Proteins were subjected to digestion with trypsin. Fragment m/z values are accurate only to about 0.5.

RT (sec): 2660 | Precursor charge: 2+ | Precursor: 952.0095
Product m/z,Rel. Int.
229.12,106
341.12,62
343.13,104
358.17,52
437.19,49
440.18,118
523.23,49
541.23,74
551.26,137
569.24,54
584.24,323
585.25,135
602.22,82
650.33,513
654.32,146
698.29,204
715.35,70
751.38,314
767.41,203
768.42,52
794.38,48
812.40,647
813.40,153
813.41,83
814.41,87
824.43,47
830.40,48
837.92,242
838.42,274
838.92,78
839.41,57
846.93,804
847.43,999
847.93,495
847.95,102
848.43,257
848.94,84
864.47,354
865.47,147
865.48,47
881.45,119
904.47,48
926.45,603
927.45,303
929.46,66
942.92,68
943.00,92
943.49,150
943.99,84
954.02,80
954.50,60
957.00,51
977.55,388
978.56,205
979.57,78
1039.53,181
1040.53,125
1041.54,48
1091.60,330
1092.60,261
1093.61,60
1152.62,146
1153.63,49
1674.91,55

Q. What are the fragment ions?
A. 229.12 y2, 341.12 y3-NH3, 358.17 y3, 523.23 a5, 551.26 b5, 650.33 b6, 698.29 y5-NH3, 715.35 y5, 751.38 b7, 794.38 y6-H2O, 812.40 y6, 813.40 y6 isotope, 837.92 b14++ or y14-H2O++, 846.93 y14++, 864.47 b8, 865.47 b8 isotope, 926.45 y7, 927.45 y7 isotope, 943.00 p-H2O++, 977.55 b9, 978.56 b9 isotope, 1039.53 y8, 1040.53 y8 isotope, 1091.60 b10, 1092.60 b10 isotope, 1152.62 y9, 1153.63 y9 isotope

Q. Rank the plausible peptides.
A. PIPDQVTIINPK(gg)DEPL
Estimated probability: 0.99
Could also be: none close

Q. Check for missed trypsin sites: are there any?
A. No.

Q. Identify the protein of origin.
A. 40S ribosomal protein S3 (A0A7L5NVN2), residues 205 to 220.

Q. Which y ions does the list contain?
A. y2, y3, y5, y6, y7, y8, y9 and y14.

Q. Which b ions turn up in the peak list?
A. b5, b6, b7, b8, b9 and b10.